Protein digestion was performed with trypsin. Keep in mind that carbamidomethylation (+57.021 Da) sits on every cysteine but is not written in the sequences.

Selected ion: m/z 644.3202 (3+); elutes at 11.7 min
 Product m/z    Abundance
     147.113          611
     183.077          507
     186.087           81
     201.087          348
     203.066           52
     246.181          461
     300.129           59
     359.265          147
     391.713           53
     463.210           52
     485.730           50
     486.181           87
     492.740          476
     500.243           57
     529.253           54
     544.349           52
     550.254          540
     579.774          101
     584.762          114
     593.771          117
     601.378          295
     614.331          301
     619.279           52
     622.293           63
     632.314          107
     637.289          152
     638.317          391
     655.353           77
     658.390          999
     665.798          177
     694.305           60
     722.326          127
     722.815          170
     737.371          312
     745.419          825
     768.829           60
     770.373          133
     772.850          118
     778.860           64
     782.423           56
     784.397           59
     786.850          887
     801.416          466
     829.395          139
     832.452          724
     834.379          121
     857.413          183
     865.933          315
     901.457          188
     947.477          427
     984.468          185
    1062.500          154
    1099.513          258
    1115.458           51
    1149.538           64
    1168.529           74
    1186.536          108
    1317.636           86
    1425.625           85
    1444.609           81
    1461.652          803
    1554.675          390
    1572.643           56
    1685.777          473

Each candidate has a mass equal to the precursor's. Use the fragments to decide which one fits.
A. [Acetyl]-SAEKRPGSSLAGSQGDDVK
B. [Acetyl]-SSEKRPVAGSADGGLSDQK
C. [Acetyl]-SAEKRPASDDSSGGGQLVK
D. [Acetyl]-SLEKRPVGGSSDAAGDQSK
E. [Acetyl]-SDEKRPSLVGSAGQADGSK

The peptide is [Acetyl]-SAEKRPASDDSSGGGQLVK (C). Matched b and y ions per candidate: 10 for A, 2 for B, 33 for C, 2 for D and 2 for E.

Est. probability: 99%
Assignments: 147.113 is y1, 246.181 is y2, 359.265 is y3, 544.349 is y5, 601.378 is y6, 658.390 is y7, 745.419 is y8, 832.452 is y9, 947.477 is y10, 1062.500 is y11, 1149.538 is y12, 1317.636 is y14, 737.371 is y15²⁺, 801.416 is y16²⁺, 865.933 is y17²⁺, 901.457 is y18²⁺, 201.087 is b2, 614.331 is b5, 782.423 is b7, 391.713 is b7²⁺, 984.468 is b9, 492.740 is b9²⁺, 1099.513 is b10, 550.254 is b10²⁺, 1186.536 is b11, 593.771 is b11²⁺, 637.289 is b12²⁺, 665.798 is b13²⁺, 694.305 is b14²⁺, 1444.609 is b15, 722.815 is b15²⁺, 786.850 is b16²⁺, 1685.777 is b17, 857.413 is y17-NH3²⁺, 183.077 is b2-H2O, 1168.529 is b11-H2O, 584.762 is b11-H2O²⁺, 1554.675 is b16-H2O, 834.379 is b17-H2O²⁺, 638.317 is p-H2O³⁺, 186.087 is int(GQ), 203.066 is int(SD), 300.129 is int(GGGQ), 486.181 is int(PASDD)